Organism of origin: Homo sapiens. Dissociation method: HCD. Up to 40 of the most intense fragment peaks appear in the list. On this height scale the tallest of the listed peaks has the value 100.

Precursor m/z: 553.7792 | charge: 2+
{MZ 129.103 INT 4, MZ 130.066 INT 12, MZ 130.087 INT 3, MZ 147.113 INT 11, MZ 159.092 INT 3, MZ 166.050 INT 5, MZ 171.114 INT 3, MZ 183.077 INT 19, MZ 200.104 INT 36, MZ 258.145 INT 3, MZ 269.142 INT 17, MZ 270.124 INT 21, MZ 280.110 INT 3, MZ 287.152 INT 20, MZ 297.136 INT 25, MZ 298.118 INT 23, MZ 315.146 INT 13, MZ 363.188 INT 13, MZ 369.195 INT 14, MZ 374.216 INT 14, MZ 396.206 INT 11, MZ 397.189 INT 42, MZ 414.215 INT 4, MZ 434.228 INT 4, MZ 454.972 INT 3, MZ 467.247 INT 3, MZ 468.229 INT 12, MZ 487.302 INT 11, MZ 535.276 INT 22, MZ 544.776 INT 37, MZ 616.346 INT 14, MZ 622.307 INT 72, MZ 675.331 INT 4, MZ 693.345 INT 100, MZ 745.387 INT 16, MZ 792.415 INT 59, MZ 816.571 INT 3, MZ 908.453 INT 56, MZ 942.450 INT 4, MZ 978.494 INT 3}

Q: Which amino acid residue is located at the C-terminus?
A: Residue: lysine (K).

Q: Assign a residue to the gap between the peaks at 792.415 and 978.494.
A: The residue mass of tryptophan (W) is 186.079, which matches the gap of 186.079.

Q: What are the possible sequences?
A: QWVASTASEK [0.99]

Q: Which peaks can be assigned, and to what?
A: y1-H2O (129.10), y1-NH3 (130.09), y1 (147.11), imm(W) (159.09), int VA (171.11), y2-H2O (258.15), a2 (287.15), b2-H2O (297.14), b2-NH3 (298.12), b2 (315.15), y3 (363.19), b3-H2O (396.21), b3-NH3 (397.19), b3 (414.22), y4 (434.23), b4-H2O (467.25), b4-NH3 (468.23), y5 (535.28), precursor-H2O^2 (544.78), y6 (622.31), y7-H2O (675.33), y7 (693.35), y8 (792.42), y9 (978.49)

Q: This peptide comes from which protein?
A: Syntaxin-binding protein 6 (STXBP6, Q8NFX7), residues 110 to 119.

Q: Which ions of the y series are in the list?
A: y1, y3, y4, y5, y6, y7, y8 and y9.